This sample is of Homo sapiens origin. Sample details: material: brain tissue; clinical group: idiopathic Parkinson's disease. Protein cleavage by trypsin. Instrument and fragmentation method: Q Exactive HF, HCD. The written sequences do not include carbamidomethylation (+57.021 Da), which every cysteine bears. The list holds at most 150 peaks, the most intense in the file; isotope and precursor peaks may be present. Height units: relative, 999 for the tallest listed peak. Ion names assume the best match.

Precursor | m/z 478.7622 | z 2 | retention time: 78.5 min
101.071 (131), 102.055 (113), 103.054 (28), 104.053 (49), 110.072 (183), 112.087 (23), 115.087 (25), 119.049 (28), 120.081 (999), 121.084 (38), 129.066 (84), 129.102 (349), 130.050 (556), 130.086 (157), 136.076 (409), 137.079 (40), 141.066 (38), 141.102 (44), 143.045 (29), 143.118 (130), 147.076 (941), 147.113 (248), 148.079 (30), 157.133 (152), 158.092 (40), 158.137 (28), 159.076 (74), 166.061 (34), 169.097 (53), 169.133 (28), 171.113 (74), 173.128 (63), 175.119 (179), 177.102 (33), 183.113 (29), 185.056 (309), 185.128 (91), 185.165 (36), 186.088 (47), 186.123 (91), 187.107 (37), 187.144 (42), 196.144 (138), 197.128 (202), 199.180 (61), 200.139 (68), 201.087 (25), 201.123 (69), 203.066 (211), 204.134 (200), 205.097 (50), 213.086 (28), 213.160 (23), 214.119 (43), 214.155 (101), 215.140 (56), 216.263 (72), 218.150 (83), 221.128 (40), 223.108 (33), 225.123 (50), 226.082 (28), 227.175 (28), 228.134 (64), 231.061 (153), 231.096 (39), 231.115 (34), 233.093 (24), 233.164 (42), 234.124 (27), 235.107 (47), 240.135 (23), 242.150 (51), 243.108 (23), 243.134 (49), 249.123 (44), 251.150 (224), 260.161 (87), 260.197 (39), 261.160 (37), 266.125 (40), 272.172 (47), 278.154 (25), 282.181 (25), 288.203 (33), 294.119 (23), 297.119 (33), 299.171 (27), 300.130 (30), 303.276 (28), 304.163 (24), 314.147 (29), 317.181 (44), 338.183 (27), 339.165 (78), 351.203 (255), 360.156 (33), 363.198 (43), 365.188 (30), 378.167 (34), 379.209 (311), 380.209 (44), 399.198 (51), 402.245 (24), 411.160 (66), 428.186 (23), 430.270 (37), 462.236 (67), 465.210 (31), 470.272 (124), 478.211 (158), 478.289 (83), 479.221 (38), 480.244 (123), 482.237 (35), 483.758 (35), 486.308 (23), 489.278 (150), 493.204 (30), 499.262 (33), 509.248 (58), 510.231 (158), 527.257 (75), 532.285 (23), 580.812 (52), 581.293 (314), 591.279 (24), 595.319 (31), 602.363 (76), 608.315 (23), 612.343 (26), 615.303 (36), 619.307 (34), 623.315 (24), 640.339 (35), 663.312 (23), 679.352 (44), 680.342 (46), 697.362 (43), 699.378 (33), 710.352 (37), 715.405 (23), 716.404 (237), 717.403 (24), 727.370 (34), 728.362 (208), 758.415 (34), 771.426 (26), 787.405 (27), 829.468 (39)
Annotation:
- 147.076: y1
- 260.161: y2
- 317.181: y3
- 430.270: y4
- 186.088: b2
- 314.147: b3
- 428.186: b4
- 527.257: b5
- 640.339: b6
- 697.362: b7
- 129.066: y1-H2O
- 130.050: y1-NH3
- 242.150: y2-H2O
- 243.134: y2-NH3
- 299.171: y3-H2O
- 297.119: b3-NH3
- 411.160: b4-NH3
- 509.248: b5-H2O
- 510.231: b5-NH3
- 623.315: b6-NH3
- 679.352: b7-H2O
- 680.342: b7-NH3
- 101.071: a1
- 158.092: a2
- 499.262: a5
- 612.343: a6
- 300.130: internal GQN
- 399.198: internal GQNV
- 148.079: y1 M+1
Putative peptide: QGQNVIGLQ, high, 98%
Theoretical neutral mass: 955.5087 Da; Bonds covered: 7 of 8; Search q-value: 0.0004; From protein: Transgelin-3 (TAGLN3, Q9UI15); Taxon: Homo sapiens; Precursor neutral mass: 955.510 Da